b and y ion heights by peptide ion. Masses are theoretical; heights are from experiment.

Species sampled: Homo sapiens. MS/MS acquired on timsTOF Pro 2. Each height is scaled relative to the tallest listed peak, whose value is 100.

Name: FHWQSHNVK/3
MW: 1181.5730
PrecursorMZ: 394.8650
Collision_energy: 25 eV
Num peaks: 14
249.145 99 y4(2+)
285.135 40 b2
360.224 30 y3
412.185 73 b6(2+)
449.730 38 y7(2+)
471.214 44 b3
497.283 73 y4
518.260 46 y8(2+)
584.315 55 y5
599.273 35 b4
686.305 79 b5
712.374 100 y6
823.363 40 b6
898.453 48 y7

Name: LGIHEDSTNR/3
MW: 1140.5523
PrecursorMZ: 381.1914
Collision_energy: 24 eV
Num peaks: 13
289.162 12 y2
390.210 22 y3
429.689 100 y7(2+)
477.242 67 y4
486.231 13 y8(2+)
514.741 19 y9(2+)
550.298 12 b5
592.269 87 y5
665.325 14 b6
721.311 79 y6
752.357 13 b7
858.370 54 y7
971.454 2 y8

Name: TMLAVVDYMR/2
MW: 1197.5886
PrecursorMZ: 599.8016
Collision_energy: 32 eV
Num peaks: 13
233.095 36 b2
306.159 10 y2
346.180 21 b3
417.217 20 b4
469.223 40 y3
516.285 6 b5
584.250 26 y4
615.353 17 b6
683.318 66 y5
782.387 72 y6
853.424 100 y7
966.508 45 y8
1097.548 14 y9